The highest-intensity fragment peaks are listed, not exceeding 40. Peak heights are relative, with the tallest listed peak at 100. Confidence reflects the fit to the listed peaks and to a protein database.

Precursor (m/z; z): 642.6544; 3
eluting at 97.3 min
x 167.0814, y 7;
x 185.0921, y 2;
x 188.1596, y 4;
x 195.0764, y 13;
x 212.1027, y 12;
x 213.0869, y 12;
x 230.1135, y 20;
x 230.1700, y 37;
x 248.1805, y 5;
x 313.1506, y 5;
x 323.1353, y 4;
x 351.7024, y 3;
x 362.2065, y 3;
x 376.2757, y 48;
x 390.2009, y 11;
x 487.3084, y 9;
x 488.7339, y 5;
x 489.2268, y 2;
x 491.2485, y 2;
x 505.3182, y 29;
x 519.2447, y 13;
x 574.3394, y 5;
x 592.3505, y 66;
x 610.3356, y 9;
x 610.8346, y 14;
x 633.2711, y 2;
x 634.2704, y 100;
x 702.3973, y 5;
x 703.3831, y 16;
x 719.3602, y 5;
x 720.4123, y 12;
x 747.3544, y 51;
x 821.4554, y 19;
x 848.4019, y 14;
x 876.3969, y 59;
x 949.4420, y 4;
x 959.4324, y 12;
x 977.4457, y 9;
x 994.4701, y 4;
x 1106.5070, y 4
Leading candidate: [+229.1629]-C[+57.0215]EDLETQTQSEK[+229.1629]
Match confidence: 0.99
Runners-up: none close
PTMs: a TMT 6/10/11-plex tag on the N-terminus, carbamidomethylation on C1 and a TMT 6/10/11-plex tag on K12
Theoretical neutral mass: 1924.9454 Da
Precursor error: -2.1 ppm
Cleavages seen: 11 of 11
Species: Homo sapiens
Precursor neutral mass: 1924.941 Da
Residues the ladder does not order: none
Interpreted peaks:
internal TQ-H2O 212.1027
internal TQ 230.1135
tag ion 230.1700
y4-H2O++ 351.7024
a1+ 362.2065
y1+ 376.2757
b1+ 390.2009
y2-H2O+ 487.3084
a2+ 491.2485
y2+ 505.3182
b2+ 519.2447
y3-H2O+ 574.3394
y3+ 592.3505
b3+ 634.2704
y4-H2O+ 702.3973
y4-NH3+ 703.3831
a4+ 719.3602
y4+ 720.4123
b4+ 747.3544
y5+ 821.4554
a5+ 848.4019
b5+ 876.3969
b6-H2O+ 959.4324
b6+ 977.4457

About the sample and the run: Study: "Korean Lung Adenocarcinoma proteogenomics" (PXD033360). The sample under study is from Homo sapiens. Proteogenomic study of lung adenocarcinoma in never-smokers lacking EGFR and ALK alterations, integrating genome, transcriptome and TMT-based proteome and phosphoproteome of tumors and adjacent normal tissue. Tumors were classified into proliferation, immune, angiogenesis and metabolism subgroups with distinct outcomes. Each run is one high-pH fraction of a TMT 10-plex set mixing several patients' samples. Conditions of this sample: material: lung tissue; clinical group: never-smoker lung adenocarcinoma without EGFR or ALK alteration; extract: tryptic peptides, high-pH reversed-phase fraction, global proteome; fraction: 5. Proteins were cut into peptides with trypsin. How were the spectra acquired? On Q Exactive, using HCD.